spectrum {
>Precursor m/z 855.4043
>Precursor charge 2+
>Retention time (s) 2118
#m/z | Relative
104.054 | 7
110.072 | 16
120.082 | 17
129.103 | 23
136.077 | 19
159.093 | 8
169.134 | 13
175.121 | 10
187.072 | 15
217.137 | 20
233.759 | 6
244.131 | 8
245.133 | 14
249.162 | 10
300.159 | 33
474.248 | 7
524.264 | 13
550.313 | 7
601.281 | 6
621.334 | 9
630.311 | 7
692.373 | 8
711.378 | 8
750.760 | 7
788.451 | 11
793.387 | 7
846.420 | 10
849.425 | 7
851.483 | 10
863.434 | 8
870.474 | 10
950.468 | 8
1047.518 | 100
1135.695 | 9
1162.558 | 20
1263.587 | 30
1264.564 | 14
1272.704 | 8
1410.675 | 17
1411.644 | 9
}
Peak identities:
Imm-F: 120.082
y1: 175.121
b2: 187.072
b3: 300.159
y9(2+): 524.264
y4: 550.313
y5: 621.334
y6: 692.373
parent-18(2+): 846.420
y8: 950.468
y9: 1047.518
y10: 1162.558
y11: 1263.587
y12: 1410.675
Ranking:
#1 DALFTDPEEAAEFVR (high)
PTMs: none | Molecular formula: C76H112N18O27 | Calculated mass: 1708.7944 Da | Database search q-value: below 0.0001 | Protein: D-tagatose-1,6-bisphosphate aldolase subunit GatY (DEACI_0378, A0A8S0WVP0) | Residues: 151-165 | Species: Acididesulfobacillus acetoxydans | Observed mass: 1708.794 Da

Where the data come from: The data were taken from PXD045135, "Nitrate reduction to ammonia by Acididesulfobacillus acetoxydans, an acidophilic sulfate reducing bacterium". The sample derives from Acididesulfobacillus acetoxydans. Sample conditions: strain: DSM 29876; material: cells; medium: anoxic basal medium with glycerol and yeast extract; time: mid-exponential phase; treatment: nitrate as electron acceptor (20 mM nitrate). Proteolytic enzyme: trypsin. Spectra were recorded on Orbitrap Exploris 480 using HCD fragmentation.